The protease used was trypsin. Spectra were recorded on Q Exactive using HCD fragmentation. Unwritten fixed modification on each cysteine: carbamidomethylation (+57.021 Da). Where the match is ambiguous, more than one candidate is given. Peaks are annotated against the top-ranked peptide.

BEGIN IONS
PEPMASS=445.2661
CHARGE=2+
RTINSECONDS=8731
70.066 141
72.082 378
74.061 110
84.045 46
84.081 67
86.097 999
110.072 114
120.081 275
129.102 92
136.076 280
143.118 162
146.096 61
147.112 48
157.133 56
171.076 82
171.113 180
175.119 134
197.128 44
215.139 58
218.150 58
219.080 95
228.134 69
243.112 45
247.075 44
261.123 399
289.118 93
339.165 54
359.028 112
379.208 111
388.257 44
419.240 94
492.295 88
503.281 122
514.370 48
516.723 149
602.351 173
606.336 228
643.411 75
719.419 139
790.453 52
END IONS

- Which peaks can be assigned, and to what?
  175.119 is y1 +R; 379.208 is y3 +FG; 492.295 is y4 +I; 606.336 is y5 +N; 719.419 is y6 +I; 790.453 is y7 +A; 171.113 is b2 +VA; 143.118 is a2; 228.134 is internal IN; 72.082 is immonium V; 86.097 is immonium L/I; 120.081 is immonium F

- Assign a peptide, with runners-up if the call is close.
  VAINIFGR - confident

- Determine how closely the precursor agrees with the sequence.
  The theoretical m/z is 445.2663, which gives an error of -0.5 ppm.